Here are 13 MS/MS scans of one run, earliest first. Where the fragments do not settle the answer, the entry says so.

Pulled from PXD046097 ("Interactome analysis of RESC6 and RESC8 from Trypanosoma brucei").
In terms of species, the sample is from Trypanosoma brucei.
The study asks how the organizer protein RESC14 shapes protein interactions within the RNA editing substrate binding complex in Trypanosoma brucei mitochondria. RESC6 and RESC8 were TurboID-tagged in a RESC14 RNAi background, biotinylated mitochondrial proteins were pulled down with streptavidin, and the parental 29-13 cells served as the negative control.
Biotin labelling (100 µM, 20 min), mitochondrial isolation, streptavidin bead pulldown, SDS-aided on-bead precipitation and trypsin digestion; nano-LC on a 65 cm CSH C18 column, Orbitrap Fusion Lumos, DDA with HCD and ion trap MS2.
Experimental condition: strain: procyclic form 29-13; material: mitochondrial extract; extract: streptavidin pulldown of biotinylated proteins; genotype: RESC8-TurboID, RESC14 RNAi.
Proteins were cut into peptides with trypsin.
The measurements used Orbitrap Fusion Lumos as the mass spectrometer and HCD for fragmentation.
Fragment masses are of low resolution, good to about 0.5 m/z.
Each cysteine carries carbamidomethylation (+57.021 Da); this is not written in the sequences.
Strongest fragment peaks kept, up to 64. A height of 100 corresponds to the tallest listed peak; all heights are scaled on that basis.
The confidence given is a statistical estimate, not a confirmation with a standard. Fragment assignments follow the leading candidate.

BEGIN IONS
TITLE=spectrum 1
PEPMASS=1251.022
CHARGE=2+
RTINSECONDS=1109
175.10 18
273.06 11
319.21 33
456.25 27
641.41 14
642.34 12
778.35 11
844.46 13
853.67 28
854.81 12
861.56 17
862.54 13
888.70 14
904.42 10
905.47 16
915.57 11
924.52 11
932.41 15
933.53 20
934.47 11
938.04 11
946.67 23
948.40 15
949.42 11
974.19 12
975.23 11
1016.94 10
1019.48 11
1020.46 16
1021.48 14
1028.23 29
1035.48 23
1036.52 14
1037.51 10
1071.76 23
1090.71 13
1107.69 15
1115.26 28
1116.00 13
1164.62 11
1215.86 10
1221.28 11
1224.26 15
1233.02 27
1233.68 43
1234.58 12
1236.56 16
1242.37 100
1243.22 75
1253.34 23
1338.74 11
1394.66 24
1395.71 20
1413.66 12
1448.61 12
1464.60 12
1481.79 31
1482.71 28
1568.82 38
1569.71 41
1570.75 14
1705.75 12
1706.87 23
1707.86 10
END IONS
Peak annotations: 1242.37 precursor-H2O++, 1569.71 y16, 319.21 y3, 1028.23 y20++, 1115.26 y22++, 1482.71 y15, 456.25 y4, 1035.48 y10, 1071.76 y21++, 946.67 y19++, 1706.87 y17, 175.10 y1, 861.56 y8, 948.40 y9, 932.41 b9, 1570.75 y16 13C, 1036.52 y10 13C, 641.41 y6, 844.46 y8-NH3, 1448.61 b15-H2O, 949.42 y9 13C, 1338.74 y13, 1164.62 y11, 778.35 b8-NH3, 273.06 b3, 1019.48 b10, 904.42 a9, 1707.86 y17 13C
Top candidate: SGQSSYGQHSSGSSQ(deam)SSGYGQHGSR - 0.65 or SGQSSYGQHSSGSSQSSGYGQ(deam)HGSR - 0.20 or SGQSSYGQ(deam)HSSGSSQSSGYGQHGSR - 0.05
Positional isomers that this scan does not fully resolve.

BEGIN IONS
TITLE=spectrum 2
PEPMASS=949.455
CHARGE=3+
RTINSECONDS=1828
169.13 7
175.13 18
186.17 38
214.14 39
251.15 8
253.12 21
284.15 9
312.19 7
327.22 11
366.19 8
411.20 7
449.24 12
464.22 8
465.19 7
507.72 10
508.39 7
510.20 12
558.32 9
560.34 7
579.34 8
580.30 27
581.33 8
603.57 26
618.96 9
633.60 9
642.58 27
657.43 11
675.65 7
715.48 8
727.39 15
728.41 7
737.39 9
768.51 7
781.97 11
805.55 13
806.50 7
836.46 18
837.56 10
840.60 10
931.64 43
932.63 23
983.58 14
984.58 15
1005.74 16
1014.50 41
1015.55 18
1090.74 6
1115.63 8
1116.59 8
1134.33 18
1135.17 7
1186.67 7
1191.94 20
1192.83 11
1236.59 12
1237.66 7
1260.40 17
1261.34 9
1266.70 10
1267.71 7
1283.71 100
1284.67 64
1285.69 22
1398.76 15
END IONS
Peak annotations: 1283.71 y11, 1284.67 y11 13C, 931.64 y16++, 1014.50 y8, 214.14 b2, 186.17 a2, 642.58 y11++, 1191.94 y21++, 1134.33 y20++ or b21++, 836.46 b8, 175.13 y1, 1260.40 y22++, 1005.74 y17++, 1398.76 y12, 727.39 y19+++, 983.58 b9, 449.24 y3, 781.97 b14++, 327.22 b3, 1266.70 y11-NH3, 507.72 y8++, 837.56 b8 13C, 840.60 y22+++, 737.39 b7, 558.32 y9++, 715.48 y5 or b13-H2O++, 579.34 b5, 464.22 b4, 1115.63 y9, 1186.67 y10, 312.19 y2, 768.51 y13++, 560.34 y4-H2O, 1090.74 y19++
Top candidate: NVIHDSAVFPTEHDPATPTTHEHHR with an M+1 precursor - 0.90

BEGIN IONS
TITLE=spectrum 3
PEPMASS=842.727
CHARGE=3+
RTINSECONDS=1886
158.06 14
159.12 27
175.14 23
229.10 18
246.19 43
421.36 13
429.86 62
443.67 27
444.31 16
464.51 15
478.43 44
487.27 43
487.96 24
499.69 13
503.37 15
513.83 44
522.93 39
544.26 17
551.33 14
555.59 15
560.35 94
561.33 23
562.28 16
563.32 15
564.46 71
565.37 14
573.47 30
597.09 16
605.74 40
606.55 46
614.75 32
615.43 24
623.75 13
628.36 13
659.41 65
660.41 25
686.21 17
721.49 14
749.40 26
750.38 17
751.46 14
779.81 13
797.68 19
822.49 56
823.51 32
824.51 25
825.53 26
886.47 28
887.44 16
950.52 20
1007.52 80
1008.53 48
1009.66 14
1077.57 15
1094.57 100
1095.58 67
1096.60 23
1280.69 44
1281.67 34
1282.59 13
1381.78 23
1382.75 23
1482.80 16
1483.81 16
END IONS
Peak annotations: 1094.57 y11, 560.35 y6, 1007.52 y10, 1095.58 y11 13C, 659.41 y7, 822.49 y8, 1008.53 y10 13C, 1280.69 y12, 246.19 y2, 487.27 b8++, 522.93 b9++, 1281.67 y12 13C, 823.51 y8 13C, 573.47 b10++, 886.47 b7, 159.12 imm W, 443.67 b7++, 660.41 y7 13C, 561.33 y6 13C, 1382.75 y13 13C, 175.14 y1, 1381.78 y13, 950.52 y9, 229.10 b2, 1482.80 y14, 1483.81 y14 13C, 887.44 b7 13C, 503.37 y5, 1077.57 y11-NH3, 158.06 y1-NH3
Top candidate: NNYRNAH(ox)SATTWSGQYVGGAEAR - 0.35

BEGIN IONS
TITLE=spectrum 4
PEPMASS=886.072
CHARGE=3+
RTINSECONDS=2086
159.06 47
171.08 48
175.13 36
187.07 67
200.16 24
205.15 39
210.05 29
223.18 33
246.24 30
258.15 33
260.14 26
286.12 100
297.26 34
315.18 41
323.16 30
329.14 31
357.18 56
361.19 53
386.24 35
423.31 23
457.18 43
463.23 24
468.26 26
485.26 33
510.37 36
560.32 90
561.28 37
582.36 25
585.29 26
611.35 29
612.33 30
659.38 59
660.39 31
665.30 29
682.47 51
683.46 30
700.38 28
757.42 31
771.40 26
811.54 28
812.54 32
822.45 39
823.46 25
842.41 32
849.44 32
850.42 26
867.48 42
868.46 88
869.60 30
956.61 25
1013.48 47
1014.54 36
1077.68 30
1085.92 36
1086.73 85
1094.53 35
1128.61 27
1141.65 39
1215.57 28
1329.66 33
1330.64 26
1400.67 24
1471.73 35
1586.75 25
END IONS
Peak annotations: 286.12 b3, 357.18 b4, 682.47 y6, 171.08 b2, 1013.48 y9, 1014.54 y9 13C, 510.37 y4, 1085.92 y20++, 1471.73 y14, 485.26 b5, 1329.66 y12, 258.15 a3, 665.30 y12++ or b7-H2O, 611.35 y5, 1215.57 y11, 811.54 y7, 1128.61 y10, 468.26 b5-NH3, 260.14 y2, 1330.64 y12 13C, 1586.75 y15, 582.36 b6, 1400.67 y13, 423.31 y3
Top candidate: VADAQPTEEKDAANSDSDEATSYLK with an M+1 precursor - 0.90

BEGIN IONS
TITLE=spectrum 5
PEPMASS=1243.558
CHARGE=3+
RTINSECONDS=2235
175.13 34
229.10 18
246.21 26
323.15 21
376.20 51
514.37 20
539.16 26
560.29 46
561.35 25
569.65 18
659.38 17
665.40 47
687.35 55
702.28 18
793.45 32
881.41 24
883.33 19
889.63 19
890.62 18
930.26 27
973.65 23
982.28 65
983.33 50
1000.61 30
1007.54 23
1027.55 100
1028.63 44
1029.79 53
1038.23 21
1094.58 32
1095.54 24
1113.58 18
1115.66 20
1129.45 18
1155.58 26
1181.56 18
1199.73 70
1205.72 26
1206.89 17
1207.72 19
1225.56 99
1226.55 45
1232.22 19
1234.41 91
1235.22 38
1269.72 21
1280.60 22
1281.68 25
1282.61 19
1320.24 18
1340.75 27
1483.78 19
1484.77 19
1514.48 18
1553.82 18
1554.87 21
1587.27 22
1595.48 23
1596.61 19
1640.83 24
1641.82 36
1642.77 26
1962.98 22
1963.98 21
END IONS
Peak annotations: 1027.55 y8, 376.20 b3, 665.40 y5, 560.29 y4-H2O, 1028.63 y8 13C, 175.13 y1, 793.45 y6, 1000.61 b15-H2O++, 1340.75 y11, 1155.58 y9, 539.16 b4, 1595.48 y25++, 1269.72 y10, 514.37 y8++, 702.28 b5, 1129.45 y18++
Top candidate: DPYYYNQFHNQQQQYNQQANQPHQSQQFR with an M+1 precursor - 0.45 or DPYYYN(deam)QFHNQQQQYNQQANQPHQSQQFR - 0.10 or DPYYYNQFHN(deam)QQQQYNQQANQPHQSQQFR - 0.10 or DPYYYNQFHNQ(deam)QQQYNQQANQPHQSQQFR - 0.10

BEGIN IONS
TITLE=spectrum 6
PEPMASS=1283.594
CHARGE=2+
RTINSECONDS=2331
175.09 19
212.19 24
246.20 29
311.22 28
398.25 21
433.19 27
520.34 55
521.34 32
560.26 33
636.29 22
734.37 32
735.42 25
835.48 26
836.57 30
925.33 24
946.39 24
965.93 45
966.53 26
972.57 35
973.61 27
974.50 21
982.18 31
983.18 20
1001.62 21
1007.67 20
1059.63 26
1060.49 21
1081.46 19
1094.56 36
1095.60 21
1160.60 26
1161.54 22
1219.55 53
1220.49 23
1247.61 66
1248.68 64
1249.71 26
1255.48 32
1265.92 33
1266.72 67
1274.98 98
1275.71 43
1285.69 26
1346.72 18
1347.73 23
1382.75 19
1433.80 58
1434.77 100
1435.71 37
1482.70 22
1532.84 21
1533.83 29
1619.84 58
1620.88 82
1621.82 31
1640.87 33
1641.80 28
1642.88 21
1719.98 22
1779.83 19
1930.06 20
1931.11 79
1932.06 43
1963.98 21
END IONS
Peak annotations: 1274.98 precursor-NH3++, 1247.61 y13, 1248.68 y13 13C, 1433.80 y15, 1619.84 y17, 520.34 y6, 1219.55 b12, 965.93 y20++, 972.57 y10, 734.37 y8, 433.19 y5, 973.61 y10 13C, 1059.63 y11, 835.48 y9, 1160.60 y12, 946.39 b9, 1220.49 b12 13C, 636.29 b6, 1161.54 y12 13C, 1060.49 y11 13C, 1532.84 y16, 1930.06 y20, 175.09 y1, 1346.72 y14
Top candidate: MSGECAPNVSVSVSTSHTTISGGGSR with an M+1 precursor - 0.55 or MSGECAPN(deam)VSVSVSTSHTTISGGGSR - 0.30

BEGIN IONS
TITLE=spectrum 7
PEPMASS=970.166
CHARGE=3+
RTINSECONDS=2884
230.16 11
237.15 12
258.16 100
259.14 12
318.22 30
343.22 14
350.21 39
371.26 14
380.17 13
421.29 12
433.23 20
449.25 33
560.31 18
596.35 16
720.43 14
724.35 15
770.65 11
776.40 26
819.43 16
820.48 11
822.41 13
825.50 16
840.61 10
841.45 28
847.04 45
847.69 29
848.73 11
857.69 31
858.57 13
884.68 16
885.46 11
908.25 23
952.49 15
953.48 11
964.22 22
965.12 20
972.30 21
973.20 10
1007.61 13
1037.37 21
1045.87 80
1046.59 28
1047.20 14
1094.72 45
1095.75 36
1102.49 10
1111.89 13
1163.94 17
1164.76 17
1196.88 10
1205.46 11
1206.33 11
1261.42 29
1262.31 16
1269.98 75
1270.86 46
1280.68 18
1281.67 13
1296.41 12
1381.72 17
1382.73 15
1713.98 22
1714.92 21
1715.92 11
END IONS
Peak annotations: 258.16 b3, 1045.87 y18++, 1269.98 y22++, 847.04 y22+++, 1094.72 y19++, 318.22 y3, 776.40 y20+++, 964.22 precursor-H2O+++, 972.30 y17++, 433.23 y4, 1163.94 y20++, 1381.72 b25++ or y24-H2O++, 884.68 y23+++, 819.43 b8, 720.43 b7, 371.26 b4, 343.22 a4, 1296.41 b23++, 230.16 a3
Top candidate: GAEIPDHVFQ(deam)TPAVIERPEIFKDGNK - 0.30 or GAEIPDHVFQTPAVIERPEIFKDGN(deam)K - 0.05
Positional isomers that this scan does not fully resolve.

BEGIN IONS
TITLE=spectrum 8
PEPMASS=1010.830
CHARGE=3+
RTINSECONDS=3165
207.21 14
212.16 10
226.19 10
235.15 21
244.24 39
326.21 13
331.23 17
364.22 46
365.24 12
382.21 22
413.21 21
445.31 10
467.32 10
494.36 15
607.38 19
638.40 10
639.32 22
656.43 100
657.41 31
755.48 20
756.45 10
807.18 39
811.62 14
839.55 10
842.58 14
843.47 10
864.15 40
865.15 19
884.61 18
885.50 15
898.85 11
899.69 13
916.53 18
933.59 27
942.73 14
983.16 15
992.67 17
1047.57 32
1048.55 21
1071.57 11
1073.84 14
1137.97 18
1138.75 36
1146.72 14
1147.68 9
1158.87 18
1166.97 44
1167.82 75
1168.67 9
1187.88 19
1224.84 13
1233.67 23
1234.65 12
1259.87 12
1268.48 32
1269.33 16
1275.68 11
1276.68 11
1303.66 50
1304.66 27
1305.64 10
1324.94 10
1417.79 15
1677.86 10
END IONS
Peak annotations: 656.43 y6, 1303.66 b11, 364.22 b3-H2O, 1166.97 y21++, 864.15 y16++, 807.18 b14++, 244.24 y2, 1047.57 y9, 1268.48 y23++, 657.41 y6 13C, 933.59 b17-H2O++, 1304.66 b11 13C, 1233.67 y11, 382.21 b3, 639.32 y6-NH3, 235.15 b2, 1048.55 y9 13C, 755.48 y7, 1187.88 b21++, 884.61 y8, 1137.97 b20++, 331.23 y3, 1417.79 y13, 983.16 b18-H2O++, 842.58 b15++, 1073.84 b19++, 942.73 b17++, 207.21 a2, 1146.72 y10, 1224.84 y22++, 1234.65 y11 13C, 365.24 b3-H2O 13C, 898.85 b16++, 1275.68 a11, 1324.94 y24++, 467.32 a4, 638.40 y6-H2O, 226.19 y2-H2O, 756.45 y7 13C, 445.31 y4, 1147.68 y10 13C
Top candidate: FSFLSDPSERHPPDALSVYEVPNNSPK with an M+1 precursor - 0.60

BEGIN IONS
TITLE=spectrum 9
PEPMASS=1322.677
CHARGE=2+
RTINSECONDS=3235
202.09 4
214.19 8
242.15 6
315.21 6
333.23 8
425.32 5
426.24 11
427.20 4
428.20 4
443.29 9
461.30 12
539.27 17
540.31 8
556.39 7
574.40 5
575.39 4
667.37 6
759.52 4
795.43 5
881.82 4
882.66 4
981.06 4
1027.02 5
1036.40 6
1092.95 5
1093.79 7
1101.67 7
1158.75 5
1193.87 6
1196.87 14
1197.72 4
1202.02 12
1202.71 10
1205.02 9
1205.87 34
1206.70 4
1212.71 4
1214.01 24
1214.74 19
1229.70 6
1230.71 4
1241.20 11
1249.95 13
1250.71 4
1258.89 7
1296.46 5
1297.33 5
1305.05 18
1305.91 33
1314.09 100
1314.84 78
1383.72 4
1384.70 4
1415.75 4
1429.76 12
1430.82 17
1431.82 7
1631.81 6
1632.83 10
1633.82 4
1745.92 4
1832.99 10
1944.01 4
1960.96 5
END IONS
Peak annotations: 1314.09 precursor-H2O++, 1214.01 b22++, 1214.74 b11, 1430.82 y13, 539.27 b5-NH3, 1249.95 b23++ or y23-H2O++, 461.30 y4, 1202.02 y22++, 426.24 b4-NH3, 1632.83 y15, 1832.99 y17, 443.29 b4, 333.23 y3, 540.31 b5-NH3 13C, 214.19 a2, 1101.67 y10, 1431.82 y13 13C, 1258.89 y23++, 242.15 b2, 315.21 y3-H2O, 667.37 b6-NH3, 574.40 y5, 795.43 b7-NH3, 425.32 b4-H2O, 1960.96 y18, 1158.75 y21++, 1212.71 y11-H2O, 1230.71 y11, 1745.92 y16, 981.06 y18++, 1633.82 y15 13C, 759.52 y7, 427.20 b4-NH3 13C, 1944.01 y18-NH3
Top candidate: QISNLQQSISDAEQ(deam)RGENALKDAK - 0.70 or QISNLQQSISDAEQR(cit)GENALKDAK - 0.10 or QISNLQQSISDAEQRGEN(deam)ALKDAK - 0.05
Positional isomers that this scan does not fully resolve.

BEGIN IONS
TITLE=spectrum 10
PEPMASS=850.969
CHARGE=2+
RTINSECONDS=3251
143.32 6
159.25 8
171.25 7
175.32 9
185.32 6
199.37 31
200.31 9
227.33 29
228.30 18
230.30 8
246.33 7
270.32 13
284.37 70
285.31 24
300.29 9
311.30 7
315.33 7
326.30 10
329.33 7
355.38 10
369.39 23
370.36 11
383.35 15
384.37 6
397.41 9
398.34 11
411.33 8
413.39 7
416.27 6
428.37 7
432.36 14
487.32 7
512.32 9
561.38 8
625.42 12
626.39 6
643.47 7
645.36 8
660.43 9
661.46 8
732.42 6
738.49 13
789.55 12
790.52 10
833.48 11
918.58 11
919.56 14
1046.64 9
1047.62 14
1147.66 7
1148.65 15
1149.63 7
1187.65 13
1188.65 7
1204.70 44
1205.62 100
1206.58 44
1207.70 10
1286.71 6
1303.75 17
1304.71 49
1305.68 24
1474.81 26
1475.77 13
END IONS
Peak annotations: 284.37 b3, 1204.70 y11, 199.37 a2, 227.33 b2, 369.39 a4, 1303.75 y12, 432.36 y4, 1187.65 y11-NH3, 789.55 y7, 918.58 y8, 660.43 y6, 175.32 y1, 397.41 b4, 1046.64 y9, 561.38 y5, 1147.66 y10, 246.33 y2, 1188.65 y11-NH3 13C, 1286.71 y12-NH3
Top candidate: ILGLVGTQEEVESVAR with an M+1 precursor - 0.65 or ILGLVGTQ(deam)EEVESVAR - 0.25
Deamidation and a 13C precursor both add about 1 Da.

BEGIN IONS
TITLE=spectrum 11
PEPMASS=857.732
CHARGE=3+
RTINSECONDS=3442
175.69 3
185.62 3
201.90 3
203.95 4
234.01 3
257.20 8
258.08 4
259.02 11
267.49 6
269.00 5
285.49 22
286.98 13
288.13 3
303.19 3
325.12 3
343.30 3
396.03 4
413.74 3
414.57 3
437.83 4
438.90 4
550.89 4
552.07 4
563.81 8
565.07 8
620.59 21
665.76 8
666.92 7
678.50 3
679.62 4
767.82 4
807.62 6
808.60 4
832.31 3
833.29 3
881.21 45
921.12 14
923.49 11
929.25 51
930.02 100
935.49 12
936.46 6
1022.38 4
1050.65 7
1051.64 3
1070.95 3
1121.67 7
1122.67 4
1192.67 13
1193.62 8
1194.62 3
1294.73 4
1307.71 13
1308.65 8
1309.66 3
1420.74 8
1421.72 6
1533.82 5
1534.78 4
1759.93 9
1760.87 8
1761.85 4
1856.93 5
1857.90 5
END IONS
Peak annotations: 929.25 y16++, 881.21 y15++, 1193.62 y10, 767.82 y13++, 832.31 y14++, 1070.95 y18++, 1194.62 y10 13C
Top candidate: EATEPWPPELLDAADKEDQ(deam)MER - 0.85

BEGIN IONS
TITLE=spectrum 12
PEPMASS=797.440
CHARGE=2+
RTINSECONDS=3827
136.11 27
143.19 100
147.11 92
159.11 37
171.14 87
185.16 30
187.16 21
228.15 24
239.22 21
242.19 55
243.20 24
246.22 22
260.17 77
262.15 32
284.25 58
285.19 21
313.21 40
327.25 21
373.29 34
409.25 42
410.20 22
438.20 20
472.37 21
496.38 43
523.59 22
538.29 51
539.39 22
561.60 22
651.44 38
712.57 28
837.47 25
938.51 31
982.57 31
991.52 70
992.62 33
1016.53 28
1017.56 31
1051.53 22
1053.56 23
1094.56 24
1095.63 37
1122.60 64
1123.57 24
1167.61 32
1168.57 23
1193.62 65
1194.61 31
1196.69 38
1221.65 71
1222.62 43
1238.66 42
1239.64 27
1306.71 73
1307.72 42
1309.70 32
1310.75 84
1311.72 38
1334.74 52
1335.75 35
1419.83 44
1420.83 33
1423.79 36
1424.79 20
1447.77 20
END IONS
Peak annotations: 143.19 a2, 147.11 y1, 171.14 b2, 1310.75 y11, 260.17 y2, 1221.65 b11, 991.52 b9, 1122.60 b10, 284.25 b3, 242.19 y2-H2O, 1334.74 b12, 1222.62 b11 13C, 1196.69 y10, 1311.72 y11 13C, 1095.63 y9, 1423.79 y12, 1335.75 b12 13C, 373.29 y3, 992.62 b9 13C, 982.57 y8, 712.57 y12++, 1123.57 b10 13C, 1094.56 a10, 472.37 y4, 1447.77 b13, 1424.79 y12 13C
Top candidate: AVLNTLENNMVLLK plus a sodium ion in place of a proton (+21.982 Da), site not determined - 0.90

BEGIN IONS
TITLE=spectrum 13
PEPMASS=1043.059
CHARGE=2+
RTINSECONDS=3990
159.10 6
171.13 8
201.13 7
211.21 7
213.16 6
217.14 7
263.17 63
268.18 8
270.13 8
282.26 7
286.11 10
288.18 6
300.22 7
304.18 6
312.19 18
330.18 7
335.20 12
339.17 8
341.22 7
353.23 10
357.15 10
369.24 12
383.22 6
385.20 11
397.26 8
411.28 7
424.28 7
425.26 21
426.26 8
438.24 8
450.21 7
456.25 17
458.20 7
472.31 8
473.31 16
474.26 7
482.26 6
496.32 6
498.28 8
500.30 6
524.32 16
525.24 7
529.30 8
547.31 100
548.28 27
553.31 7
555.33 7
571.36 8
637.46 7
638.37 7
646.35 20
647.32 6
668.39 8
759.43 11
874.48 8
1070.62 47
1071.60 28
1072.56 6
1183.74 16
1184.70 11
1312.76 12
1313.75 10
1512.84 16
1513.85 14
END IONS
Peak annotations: 1070.62 y9, 1071.60 y9 13C, 456.25 y3-H2O, 1312.76 b12-H2O, 1313.75 b12-H2O 13C, 339.17 b4, 438.24 b5, 571.36 y4, 282.26 b3, 553.31 y4-H2O, 638.37 a7, 159.10 imm W
Top candidate: ALPGVEVFW(ox)DSILAPLWR - 0.30 or TPSAISTTAIGGKWSETHLK - 0.25
More than one peptide fits the precursor and some of the fragments.